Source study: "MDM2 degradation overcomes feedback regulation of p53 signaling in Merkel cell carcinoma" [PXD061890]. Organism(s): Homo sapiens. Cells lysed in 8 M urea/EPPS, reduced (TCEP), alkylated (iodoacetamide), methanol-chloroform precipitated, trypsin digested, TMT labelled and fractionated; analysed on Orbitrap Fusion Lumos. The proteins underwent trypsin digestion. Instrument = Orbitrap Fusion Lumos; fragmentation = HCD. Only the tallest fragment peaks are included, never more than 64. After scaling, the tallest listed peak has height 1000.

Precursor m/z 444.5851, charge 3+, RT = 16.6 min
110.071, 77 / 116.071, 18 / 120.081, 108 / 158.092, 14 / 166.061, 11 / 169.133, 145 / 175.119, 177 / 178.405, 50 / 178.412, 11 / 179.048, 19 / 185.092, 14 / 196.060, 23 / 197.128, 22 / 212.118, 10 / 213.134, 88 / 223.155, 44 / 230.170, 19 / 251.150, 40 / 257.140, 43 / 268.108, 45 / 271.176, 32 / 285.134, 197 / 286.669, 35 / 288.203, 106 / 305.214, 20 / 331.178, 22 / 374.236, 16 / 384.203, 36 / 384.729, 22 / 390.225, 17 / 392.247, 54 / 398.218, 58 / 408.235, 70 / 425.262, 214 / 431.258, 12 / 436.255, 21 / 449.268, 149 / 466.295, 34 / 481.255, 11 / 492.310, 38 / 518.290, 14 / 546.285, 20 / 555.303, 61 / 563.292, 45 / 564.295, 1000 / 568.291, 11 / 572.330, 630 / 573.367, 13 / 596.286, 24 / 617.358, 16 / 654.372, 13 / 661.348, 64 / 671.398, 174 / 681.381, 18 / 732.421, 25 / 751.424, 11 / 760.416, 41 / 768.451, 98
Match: (+304.21)-SGDPVFHIR [near certain, 99%]
Modified residues: a TMTpro tag on the N-terminus; Formula: C54[13C]7H95N15[15N]2O16; Theoretical neutral mass: 1330.7318 Da; Precursor mass error: +1.2 ppm; Matched intensity: 88%; Cleavages seen: 8 of 8; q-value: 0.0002; Source protein: SLIT-ROBO Rho GTPase-activating protein 1 (SRGAP1, Q7Z6B7); Location: 196-204; Organism: Homo sapiens; Neutral mass: 1330.733 Da
Explained peaks: 110.071 immonium H; 120.081 immonium F; 158.092 y1-NH3+; 169.133 PV-CO internal; 175.119 y1+; 197.128 PV internal; 213.134 y3++; 223.155 HI-CO internal; 251.150 HI internal; 257.140 FH-CO internal; 271.176 y2-NH3+; 285.134 FH internal; 286.669 y4++; 288.203 y2+; 305.214 tag ion; 384.203 VFH internal; 384.729 y6++; 392.247 b1+; 398.218 FHI internal; 408.235 y3-NH3+; 425.262 y3+; 431.258 b2-H2O+; 449.268 b2+; 481.255 PVFH internal; 546.285 b3-H2O+; 555.303 y4-NH3+; 564.295 b3+; 572.330 y4+; 654.372 y5-NH3+; 661.348 b4+; 671.398 y5+; 732.421 a5+; 751.424 y6-NH3+; 760.416 b5+; 768.451 y6+